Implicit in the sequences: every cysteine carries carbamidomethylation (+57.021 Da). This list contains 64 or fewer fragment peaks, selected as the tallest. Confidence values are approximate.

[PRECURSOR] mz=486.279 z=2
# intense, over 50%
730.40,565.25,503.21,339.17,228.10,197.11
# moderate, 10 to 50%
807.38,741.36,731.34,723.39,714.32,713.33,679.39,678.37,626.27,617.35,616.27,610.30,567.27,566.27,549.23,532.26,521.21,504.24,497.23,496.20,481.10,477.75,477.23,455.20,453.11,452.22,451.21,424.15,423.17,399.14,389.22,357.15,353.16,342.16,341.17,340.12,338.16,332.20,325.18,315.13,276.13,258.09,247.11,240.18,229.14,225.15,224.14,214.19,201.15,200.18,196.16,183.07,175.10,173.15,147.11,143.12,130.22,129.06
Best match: QLNLNIEK
Estimated confidence: confident
Modified residues: none
Calculated mass: 970.5447 Da
Intensity explained: 53%
Bond coverage: 6 of 7
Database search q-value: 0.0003
Source protein: Aminopyrimidine aminohydrolase (Tery_0300, Q119P5)
Measured neutral mass: 970.543 Da
Stretches of unproven order: Q1-L2
Fragment assignments:
y(1)-H2O	129.06
y(1)	147.11
a(2)	214.19
b(2)-H2O	224.14
b(2)-NH3	225.15
y(2)	276.13
b(3)-H2O	338.16
b(3)-NH3	339.17
y(3)	389.22
b(4)-H2O	451.21
b(4)-NH3	452.22
b(4)-NH3 isotope	453.11
p-H2O++	477.23
y(4)	503.21
y(4) isotope	504.24
b(5)-H2O	565.25
b(5)-H2O isotope	566.27
y(5)	616.27
y(5) isotope	617.35
b(6)-H2O	678.37
y(6)-NH3	713.33
y(6)-NH3 isotope	714.32
y(6)	730.40
y(6) isotope	731.34
b(7)-H2O	807.38

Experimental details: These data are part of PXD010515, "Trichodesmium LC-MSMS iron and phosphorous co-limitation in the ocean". organism=Trichodesmium erythraeum IMS101. Conditions of this sample: strain: IMS101. The sample was digested using trypsin. Spectra were acquired on Orbitrap Fusion. Fragment masses are of low resolution, good to about 0.5 m/z.